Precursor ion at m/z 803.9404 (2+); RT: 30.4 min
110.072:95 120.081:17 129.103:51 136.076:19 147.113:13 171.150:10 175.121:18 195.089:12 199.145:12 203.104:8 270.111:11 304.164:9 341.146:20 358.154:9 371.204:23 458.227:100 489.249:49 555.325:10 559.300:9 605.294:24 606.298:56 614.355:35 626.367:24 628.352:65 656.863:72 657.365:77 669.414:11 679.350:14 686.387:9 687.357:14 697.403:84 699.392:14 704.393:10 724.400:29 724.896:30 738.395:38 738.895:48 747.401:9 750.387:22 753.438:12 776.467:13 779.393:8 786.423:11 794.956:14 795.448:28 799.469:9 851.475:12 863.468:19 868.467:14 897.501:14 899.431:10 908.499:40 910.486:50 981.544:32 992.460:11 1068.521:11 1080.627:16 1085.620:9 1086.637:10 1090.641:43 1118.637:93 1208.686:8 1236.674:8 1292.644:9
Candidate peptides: {"RVDALAAPGGPLHGYL": "99%"}
Modifications: none | Molecular formula: C73H115N21O20 | Error: +2.2 ppm | Bonds covered: 10 of 15 | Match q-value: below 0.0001 | From protein: 3-octaprenyl-4-hydroxybenzoate carboxy-lyase family protein (DVU_2320, Q729N0) | Location: 597-612 | Precursor neutral mass: 1605.866 Da | Stretches of unproven order: R1-D3, A4-L5, P8-G9, P11-L12
Ions assigned: Imm-H at 110.072 | Imm-Y at 136.076 | HG internal at 195.089 | HGY internal at 358.154 | b3 at 371.204 | y4 at 489.249 | b5 at 555.325 | PGGPLH internal at 559.300 | b6 at 626.367 | b13^2 at 628.352 | b14^2 at 656.863 | b14^2 iso1 at 657.365 | b7 at 697.403 | y6 at 699.392 | b15^2 at 738.395 | b15^2 iso1 at 738.895 | b9 at 851.475 | b10 at 908.499 | y9 at 910.486 | a12 at 1090.641 | b12 at 1118.637 | y13 at 1236.674

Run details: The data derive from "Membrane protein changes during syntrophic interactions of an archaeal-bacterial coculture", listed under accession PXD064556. Species in the dataset: Nitratidesulfovibrio vulgaris str. Hildenborough and Methanococcus maripaludis S2. Sample conditions: material: whole cells; medium: CCMA medium, anaerobic, 37 °C; time: stationary phase. Peptides were produced with trypsin as the protease. Run on Orbitrap Exploris 480, fragmented with HCD.